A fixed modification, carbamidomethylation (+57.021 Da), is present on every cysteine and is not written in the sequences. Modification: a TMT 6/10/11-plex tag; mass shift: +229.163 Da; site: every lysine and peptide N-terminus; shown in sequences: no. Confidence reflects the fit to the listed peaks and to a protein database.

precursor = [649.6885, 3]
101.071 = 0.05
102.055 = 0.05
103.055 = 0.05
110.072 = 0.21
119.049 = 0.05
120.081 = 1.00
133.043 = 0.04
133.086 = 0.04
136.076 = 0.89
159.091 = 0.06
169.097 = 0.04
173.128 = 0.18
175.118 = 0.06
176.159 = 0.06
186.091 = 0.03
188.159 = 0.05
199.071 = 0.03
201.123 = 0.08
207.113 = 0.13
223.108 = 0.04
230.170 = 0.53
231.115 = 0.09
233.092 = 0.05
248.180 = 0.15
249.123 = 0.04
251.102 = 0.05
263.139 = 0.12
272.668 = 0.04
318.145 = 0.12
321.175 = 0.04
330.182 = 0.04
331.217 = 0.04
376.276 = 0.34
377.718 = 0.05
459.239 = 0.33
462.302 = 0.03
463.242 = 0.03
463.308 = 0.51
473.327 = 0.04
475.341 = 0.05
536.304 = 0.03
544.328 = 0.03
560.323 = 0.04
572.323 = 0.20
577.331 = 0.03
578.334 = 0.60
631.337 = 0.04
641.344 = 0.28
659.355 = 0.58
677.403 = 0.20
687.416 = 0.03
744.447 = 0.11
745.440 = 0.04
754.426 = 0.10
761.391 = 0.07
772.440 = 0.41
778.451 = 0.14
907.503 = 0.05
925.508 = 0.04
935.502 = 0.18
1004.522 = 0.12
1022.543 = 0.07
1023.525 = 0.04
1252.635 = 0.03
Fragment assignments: 376.276 -> y1 +K, 463.308 -> y2 +S, 578.334 -> y3 +D, 677.403 -> y4 +V, 778.451 -> y5 +T, 459.239 -> b2 +ND, 572.323 -> b3 +I, 659.355 -> b4 +S, 772.440 -> b5 +I, 935.502 -> b6 +Y, 1022.543 -> b7 +S, 560.323 -> y3-H2O, 907.503 -> y6-H2O, 641.344 -> b4-H2O, 754.426 -> b5-H2O, 1004.522 -> b7-H2O, 1252.635 -> b9-H2O, 544.328 -> a3, 744.447 -> a5, 173.128 -> int IS-CO, 201.123 -> int IS, 223.108 -> int YS-CO, 231.115 -> int FT-H2O, 233.092 -> int YS-H2O, 249.123 -> int FT, 251.102 -> int YS, 120.081 -> imm. F, 136.076 -> imm. Y, 230.170 -> whole tag
Best hit: NDISIYSFTVDSK (very high)
Error: +1.8 ppm
Bonds covered: 11 of 12
From protein: Inter-alpha-trypsin inhibitor heavy chain 4 (ITIH4, A0A8C0M760)
Protein's organism: Canis lupus
Observed mass: 1946.044 Da
Residues the ladder does not order: N1-D2

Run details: This one is from Canis lupus familiaris. Conditions of this sample: material: blood plasma. Protease for the digest: trypsin. Run on Q Exactive Plus.